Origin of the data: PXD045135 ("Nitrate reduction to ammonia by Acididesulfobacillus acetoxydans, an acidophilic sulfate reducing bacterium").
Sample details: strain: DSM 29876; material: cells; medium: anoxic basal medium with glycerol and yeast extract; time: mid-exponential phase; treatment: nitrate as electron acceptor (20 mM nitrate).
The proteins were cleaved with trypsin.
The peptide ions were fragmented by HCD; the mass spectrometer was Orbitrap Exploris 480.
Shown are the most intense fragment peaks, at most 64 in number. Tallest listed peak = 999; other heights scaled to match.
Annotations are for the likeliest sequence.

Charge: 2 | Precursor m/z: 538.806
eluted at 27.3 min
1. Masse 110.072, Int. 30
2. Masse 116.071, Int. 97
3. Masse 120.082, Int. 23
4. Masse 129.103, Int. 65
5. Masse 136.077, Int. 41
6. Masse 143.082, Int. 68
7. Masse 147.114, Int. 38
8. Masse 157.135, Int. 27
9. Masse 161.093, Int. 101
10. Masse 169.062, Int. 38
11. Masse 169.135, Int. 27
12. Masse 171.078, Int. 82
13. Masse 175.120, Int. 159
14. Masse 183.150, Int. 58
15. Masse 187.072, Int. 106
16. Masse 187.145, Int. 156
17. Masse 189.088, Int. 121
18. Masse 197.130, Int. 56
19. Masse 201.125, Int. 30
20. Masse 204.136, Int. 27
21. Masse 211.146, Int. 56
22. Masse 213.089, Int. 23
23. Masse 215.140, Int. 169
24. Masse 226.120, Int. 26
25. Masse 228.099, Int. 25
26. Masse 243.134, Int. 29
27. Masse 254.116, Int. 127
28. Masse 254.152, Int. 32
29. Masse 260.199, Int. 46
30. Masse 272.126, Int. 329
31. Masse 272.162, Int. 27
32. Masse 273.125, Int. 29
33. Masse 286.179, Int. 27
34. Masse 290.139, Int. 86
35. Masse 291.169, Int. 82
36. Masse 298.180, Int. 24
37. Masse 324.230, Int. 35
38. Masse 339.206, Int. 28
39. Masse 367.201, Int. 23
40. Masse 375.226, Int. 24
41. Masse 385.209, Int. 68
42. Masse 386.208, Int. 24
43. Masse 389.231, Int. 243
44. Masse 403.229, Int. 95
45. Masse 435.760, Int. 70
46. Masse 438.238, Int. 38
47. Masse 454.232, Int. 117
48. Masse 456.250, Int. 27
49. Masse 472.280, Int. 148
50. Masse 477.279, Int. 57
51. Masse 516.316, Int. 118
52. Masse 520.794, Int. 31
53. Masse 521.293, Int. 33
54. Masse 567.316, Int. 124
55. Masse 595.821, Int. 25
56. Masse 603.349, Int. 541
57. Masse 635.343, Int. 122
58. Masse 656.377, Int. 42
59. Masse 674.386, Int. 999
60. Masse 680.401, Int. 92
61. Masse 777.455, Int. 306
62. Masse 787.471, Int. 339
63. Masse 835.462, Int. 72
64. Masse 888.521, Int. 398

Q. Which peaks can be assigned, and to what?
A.
175.120  y1
403.229  y3
516.316  y4
603.349  y5
674.386  y6
888.521  y8
189.088  b2
290.139  b3
273.125  y2-NH3
386.208  y3-NH3
656.377  y6-H2O
435.760  y8-H2O 2+
171.078  b2-H2O
272.126  b3-H2O
385.209  b4-H2O
456.250  b5-H2O
161.093  a2
187.145  TL-CO internal
197.130  TL-H2O internal
201.125  SL internal
215.140  TL internal
254.152  LAS-H2O internal
272.162  LAS internal
286.179  TLA internal

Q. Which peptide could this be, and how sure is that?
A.
1. STTLASLIDR	0.99
Further peaks fit a co-eluting peptide: ELSLYPDLK [z=2] - y1 147.114, b2 243.134, y2 260.199, y3 375.226, y4 472.280, y5 635.343, y7 835.462